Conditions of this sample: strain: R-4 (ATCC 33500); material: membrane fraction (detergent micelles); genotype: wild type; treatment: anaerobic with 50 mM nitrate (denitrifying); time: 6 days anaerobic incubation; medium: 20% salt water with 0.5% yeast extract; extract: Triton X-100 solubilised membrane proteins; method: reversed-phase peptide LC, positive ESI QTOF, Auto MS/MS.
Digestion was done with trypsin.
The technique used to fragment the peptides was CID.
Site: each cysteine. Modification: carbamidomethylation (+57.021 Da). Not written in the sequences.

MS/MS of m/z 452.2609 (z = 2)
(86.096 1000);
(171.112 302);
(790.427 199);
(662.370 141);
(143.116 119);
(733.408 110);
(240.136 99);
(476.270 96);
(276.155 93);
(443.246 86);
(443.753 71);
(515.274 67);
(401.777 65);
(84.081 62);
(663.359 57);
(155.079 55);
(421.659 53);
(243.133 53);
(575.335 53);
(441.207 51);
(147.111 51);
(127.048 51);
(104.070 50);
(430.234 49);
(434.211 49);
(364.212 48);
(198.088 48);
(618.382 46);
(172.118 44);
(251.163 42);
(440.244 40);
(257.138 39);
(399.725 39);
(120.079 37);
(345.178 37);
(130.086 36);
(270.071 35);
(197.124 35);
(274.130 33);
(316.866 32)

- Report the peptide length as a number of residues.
  The peptide is 9 residues long.

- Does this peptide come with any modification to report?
  No reportable modification.

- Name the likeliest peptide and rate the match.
  - LGASVSIEK (99%)

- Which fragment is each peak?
  84.081 = imm(K-17) | 86.096 = imm(L/I) | 130.086 = y1-17 | 143.116 = a2 | 147.111 = y1 | 171.112 = b2 | 243.133 = internal IE | 276.155 = y2 | 345.178 = internal ASVS | 476.270 = y4 | 515.274 = b6 | 575.335 = y5 | 662.370 = y6 | 733.408 = y7 | 790.427 = y8